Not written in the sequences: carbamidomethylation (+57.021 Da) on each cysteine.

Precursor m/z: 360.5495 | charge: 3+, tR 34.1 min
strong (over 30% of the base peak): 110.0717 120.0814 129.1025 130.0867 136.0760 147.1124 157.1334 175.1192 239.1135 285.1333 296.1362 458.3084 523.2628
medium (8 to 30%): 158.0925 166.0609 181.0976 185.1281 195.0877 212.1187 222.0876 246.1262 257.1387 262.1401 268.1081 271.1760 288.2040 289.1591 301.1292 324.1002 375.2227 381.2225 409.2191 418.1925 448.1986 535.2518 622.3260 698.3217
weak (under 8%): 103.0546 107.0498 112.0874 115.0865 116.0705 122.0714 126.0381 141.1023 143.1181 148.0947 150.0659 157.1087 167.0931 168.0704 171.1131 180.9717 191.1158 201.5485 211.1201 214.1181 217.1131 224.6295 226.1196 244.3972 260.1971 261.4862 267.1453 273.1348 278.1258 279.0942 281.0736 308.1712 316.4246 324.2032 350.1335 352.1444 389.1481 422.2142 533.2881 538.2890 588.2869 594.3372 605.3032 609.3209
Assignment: THGINVVAIR
Confidence: 99%
Modified residues: none
Elemental formula: C47H82N16O13
Theoretical neutral mass: 1078.6247 Da
Cleavages seen: 7 of 9
Precursor neutral mass: 1078.627 Da
Stretches of unproven order: T1-H2, V7-A8
Peak assignments: y1 at 175.1192 | immonium H at 110.0717 | b2 at 239.1135 | y4 at 458.3084 | b5 at 523.2628 | b3 at 296.1362 | b6 at 622.3260 | b4 at 409.2191 | y1-NH3 at 158.0925 | y2 at 288.2040 | y2-NH3 at 271.1760 | a4 at 381.2225 | int. HGIN at 422.2142 | a6 at 594.3372 | immonium R-NH3 at 112.0874 | int. HGI at 308.1712 | b6-NH3 at 605.3032 | b3-H2O at 278.1258 | a2 at 211.1201 | y1-H2O at 157.1087

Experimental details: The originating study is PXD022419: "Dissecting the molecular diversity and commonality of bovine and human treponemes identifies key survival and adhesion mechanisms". Conditions of this sample: material: cell pellet. The peptides result from digestion with trypsin. The instrument used was Q Exactive.